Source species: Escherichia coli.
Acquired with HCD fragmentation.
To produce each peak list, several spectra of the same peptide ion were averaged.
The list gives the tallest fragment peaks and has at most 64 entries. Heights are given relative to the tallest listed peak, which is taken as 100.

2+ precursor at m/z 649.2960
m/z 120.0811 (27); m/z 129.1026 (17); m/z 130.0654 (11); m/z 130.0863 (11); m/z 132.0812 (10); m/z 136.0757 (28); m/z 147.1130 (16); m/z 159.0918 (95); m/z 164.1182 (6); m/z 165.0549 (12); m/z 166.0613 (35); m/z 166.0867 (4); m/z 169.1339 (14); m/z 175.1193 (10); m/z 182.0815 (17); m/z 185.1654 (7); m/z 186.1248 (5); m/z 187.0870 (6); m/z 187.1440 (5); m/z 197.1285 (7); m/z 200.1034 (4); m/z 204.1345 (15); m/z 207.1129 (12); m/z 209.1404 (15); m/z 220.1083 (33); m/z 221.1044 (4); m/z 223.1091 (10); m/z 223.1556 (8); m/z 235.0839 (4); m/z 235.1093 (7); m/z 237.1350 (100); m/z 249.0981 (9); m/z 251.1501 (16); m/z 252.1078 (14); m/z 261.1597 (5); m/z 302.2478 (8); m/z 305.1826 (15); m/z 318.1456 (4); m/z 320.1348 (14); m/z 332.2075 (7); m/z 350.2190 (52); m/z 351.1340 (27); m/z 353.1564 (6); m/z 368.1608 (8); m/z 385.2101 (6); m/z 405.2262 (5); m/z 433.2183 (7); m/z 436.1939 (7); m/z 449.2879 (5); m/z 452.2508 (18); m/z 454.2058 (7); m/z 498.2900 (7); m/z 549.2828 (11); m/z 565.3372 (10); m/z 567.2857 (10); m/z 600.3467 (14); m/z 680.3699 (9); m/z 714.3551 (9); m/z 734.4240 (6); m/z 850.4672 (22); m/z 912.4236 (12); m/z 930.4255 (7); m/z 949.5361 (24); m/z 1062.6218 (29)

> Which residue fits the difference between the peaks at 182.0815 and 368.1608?
It works out to 186.0793, which fits tryptophan (W) (residue mass 186.0793).

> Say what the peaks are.
182.08,y1
368.16,y2
252.11,b2
353.16,b3
454.21,b4
567.29,b5
714.36,b6
930.43,b8
235.08,b2-17
436.19,b4-18
549.28,b5-18
912.42,b8-18
120.08,imm F
136.08,imm Y
159.09,imm W

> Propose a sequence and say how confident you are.
NHTTIFSEWY (prob. 99%)

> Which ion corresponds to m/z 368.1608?
The signal at m/z 368.1608 is annotated y2: the last 2 residues (WY), charge 1+.

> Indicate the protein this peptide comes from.
Succinate dehydrogenase flavoprotein subunit (sdhA, P0AC41), residues 156 to 165.